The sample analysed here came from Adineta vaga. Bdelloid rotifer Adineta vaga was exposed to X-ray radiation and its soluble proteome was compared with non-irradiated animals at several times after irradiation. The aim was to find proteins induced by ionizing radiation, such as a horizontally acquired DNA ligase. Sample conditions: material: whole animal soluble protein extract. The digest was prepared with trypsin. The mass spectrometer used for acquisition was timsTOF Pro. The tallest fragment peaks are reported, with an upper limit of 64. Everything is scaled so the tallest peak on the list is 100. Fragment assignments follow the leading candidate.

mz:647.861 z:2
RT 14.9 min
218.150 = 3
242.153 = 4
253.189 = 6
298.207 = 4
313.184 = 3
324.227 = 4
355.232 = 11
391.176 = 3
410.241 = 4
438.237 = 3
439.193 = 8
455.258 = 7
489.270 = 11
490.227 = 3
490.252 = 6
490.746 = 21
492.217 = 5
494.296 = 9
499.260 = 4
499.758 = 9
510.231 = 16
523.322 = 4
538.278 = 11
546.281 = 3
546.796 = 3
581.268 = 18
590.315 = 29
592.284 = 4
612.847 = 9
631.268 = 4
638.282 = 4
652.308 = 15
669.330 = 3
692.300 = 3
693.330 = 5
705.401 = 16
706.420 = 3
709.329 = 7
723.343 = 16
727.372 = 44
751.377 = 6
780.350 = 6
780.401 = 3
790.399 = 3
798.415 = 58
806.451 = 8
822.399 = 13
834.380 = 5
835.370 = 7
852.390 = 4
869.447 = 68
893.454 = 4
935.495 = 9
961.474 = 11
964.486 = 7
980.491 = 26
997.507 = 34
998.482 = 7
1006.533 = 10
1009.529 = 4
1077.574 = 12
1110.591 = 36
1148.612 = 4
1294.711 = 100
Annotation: 218.150 y2 +AK; 489.270 y5 +EAA; 590.315 y6 +T; 727.372 y7 +H; 798.415 y8 +A; 869.447 y9 +A; 997.507 y10 +Q; 499.260 y10 2+; 1110.591 y11 +L; 298.207 b3 +ALL; 705.401 b7; 806.451 b8 +T; 935.495 b9 +E; 1006.533 b10 +A; 1077.574 b11 +A; 1148.612 b12 +A; 780.401 y8-H2O; 980.491 y10-NH3; 490.252 y10-H2O 2+; 490.746 y10-NH3 2+; 546.796 y11-H2O 2+; 1294.711 parent; 355.232 int(LLQ); 439.193 int(AHTE)
Candidate peptides:
1) ALLQAAHTEAAAK [0.95]
Molecular formula: C56H95N17O18; Calculated monoisotopic mass: 1293.7041 Da; Intensity explained: 67%; Backbone bonds with an ion: 11 of 12; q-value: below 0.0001